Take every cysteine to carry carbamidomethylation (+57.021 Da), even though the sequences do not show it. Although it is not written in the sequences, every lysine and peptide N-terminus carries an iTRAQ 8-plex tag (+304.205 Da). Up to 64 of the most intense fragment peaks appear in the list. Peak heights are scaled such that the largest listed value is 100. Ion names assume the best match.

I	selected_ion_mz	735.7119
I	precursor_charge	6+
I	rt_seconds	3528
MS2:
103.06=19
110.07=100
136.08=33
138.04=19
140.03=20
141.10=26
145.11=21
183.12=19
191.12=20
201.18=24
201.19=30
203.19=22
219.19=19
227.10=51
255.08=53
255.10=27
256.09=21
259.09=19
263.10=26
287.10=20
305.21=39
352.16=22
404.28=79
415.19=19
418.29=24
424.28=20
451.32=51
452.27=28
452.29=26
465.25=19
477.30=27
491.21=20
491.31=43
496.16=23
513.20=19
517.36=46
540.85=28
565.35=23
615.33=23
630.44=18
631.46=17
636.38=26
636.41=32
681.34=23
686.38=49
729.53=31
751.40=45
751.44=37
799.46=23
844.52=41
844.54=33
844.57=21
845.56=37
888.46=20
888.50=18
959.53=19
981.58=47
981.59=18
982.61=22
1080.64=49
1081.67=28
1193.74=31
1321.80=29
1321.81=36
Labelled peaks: imm H (110.07) | int GND (287.10) | int VDH (352.16) | b(1) (404.28) | y(1) (451.32) | b(6)++ (491.31) | b(2) (517.36) | b(7)++ (540.85) | y(3) (565.35) | b(3) (630.44) | y(4) (636.41) | b(4) (729.53) | y(5) (751.44) | b(5) (844.54) | y(6) (888.50) | y(7) (959.53) | b(6) (981.59) | b(8) (1193.74) | b(9) (1321.81)
What it could be:
1. VIIVDHVLQPEGNDLFDDTGFAFDMMLLAHN(+0.98)AGGK, 0.90
Elemental formula: C184[13C]14H306N48[15N]2O59S2
Calculated monoisotopic mass: 4408.2333 Da
Precursor error: -1.3 ppm
Order not fixed by the main ion series: P10-L28

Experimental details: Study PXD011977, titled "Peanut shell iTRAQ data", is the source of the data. Organism(s): Arachis hypogaea. The enzyme used for digestion was trypsin. The data come from TripleTOF 5600.